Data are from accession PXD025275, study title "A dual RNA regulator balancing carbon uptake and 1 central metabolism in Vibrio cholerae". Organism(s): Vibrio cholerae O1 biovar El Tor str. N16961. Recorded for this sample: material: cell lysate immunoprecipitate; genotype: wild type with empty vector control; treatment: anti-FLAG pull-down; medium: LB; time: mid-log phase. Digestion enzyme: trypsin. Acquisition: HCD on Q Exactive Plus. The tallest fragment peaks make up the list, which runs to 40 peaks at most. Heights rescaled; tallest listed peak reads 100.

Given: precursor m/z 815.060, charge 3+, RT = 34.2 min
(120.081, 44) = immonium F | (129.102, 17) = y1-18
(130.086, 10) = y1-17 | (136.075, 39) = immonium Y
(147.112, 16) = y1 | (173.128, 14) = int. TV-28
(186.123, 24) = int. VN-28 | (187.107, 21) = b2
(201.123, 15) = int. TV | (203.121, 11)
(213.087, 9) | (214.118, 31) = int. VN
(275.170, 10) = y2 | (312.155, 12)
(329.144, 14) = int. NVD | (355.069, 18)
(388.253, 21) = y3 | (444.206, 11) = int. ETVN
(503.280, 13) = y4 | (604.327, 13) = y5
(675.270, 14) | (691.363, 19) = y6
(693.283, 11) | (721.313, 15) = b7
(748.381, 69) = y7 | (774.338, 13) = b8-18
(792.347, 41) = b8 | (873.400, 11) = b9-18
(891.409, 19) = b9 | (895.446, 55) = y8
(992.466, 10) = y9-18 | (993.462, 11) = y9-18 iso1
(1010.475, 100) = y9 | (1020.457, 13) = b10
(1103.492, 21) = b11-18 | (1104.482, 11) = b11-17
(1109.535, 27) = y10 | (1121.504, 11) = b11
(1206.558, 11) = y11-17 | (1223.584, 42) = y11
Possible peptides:
1. VSYGDAQAVETVNVDFGSTDLQK - confident, 99%
Modifications: none; Elemental formula: C105H163N27O40; Share of listed intensity explained: 91%; Bonds covered: 17 of 22; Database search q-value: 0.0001; Neutral mass: 2442.158 Da; Stretches of unproven order: V1-S2, Y3-Q7